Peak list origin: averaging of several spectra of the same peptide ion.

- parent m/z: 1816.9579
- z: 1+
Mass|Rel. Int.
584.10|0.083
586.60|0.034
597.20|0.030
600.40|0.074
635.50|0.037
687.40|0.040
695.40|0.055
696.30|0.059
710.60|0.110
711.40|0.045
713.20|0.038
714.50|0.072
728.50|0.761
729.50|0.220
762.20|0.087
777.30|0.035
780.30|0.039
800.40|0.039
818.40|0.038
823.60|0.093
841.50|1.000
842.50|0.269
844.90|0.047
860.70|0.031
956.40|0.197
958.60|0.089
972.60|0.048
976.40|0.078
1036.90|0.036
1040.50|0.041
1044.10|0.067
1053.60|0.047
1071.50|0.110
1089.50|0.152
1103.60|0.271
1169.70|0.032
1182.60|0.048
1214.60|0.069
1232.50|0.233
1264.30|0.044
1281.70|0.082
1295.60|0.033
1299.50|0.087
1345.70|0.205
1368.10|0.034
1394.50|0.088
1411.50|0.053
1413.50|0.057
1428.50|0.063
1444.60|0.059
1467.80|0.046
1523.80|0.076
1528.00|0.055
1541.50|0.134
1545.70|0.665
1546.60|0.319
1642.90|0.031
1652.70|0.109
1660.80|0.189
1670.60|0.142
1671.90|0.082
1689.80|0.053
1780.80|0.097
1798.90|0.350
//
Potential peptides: {"VGDTVIEFDLPLLEEK": "secure, 99%"}
PTMs: none; Chemical formula: C83H133N17O28; Calculated mass: 1815.9506 Da; Explained intensity: 71%; Bond coverage: 11 of 15; Protein's organism: Escherichia coli; Residues whose order the peaks leave open: V1-G2, T4-V5, P11-L12, L13-E14
Peak identities:
mz,ion
841.50,y(7)
728.50,y(6)
1545.70,y(13)
1798.90,parent-H2O
1546.60,y(13) iso1
1103.60,y(9)
842.50,y(7) iso1
1232.50,y(10)
729.50,y(6) iso1
1345.70,y(11)
956.40,y(8)
1660.80,y(14)
1089.50,b(10)
1670.60,b(15)
1541.50,b(14)
1071.50,b(10)-H2O
1652.70,b(15)-H2O
1394.50,b(13)-H2O
1299.50,b(12)
1281.70,b(12)-H2O
1523.80,b(14)-H2O

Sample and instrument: The sample material stems from Escherichia coli. Acquired with CID fragmentation. The fragment scans are low resolution (about ±0.5 m/z).